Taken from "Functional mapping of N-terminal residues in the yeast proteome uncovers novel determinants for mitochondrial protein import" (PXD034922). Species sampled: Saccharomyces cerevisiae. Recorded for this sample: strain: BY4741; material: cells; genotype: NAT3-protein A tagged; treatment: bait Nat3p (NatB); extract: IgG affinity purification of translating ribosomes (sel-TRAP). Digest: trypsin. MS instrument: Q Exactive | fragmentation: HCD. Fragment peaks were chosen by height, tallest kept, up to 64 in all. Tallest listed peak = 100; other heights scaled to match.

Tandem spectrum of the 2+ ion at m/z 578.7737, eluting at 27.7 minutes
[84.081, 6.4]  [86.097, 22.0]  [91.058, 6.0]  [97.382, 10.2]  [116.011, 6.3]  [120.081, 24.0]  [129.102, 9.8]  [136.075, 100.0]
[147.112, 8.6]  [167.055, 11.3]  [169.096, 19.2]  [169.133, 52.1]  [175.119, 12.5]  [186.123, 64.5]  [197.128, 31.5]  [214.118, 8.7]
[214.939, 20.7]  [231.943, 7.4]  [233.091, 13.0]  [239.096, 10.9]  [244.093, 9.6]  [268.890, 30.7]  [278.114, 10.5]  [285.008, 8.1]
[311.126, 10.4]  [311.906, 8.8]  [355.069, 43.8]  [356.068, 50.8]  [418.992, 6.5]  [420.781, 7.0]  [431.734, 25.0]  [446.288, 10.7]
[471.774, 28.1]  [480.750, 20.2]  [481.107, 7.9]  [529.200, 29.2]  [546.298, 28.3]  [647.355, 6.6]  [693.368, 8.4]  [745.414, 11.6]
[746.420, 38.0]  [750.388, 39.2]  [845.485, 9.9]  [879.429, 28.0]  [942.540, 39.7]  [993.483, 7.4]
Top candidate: YNEGFSNAVR
Certainty: 99%
Monoisotopic mass: 1155.5309 Da
Precursor error: +1.7 ppm
Explained intensity: 27%
Backbone bonds with an ion: 6 of 9
Source protein: Chromosome transmission fidelity protein 18 (CTF18, P49956)
Species: Saccharomyces cerevisiae
Precursor neutral mass: 1155.533 Da
Order not shown by the fragments: S6-V9
Labelled peaks: 120.081 is F immonium | 136.075 is Y immonium | 175.119 is y1 | 278.114 is b2 | 546.298 is y5 | 693.368 is y6 | 750.388 is y7 | 879.429 is y8 | 993.483 is y9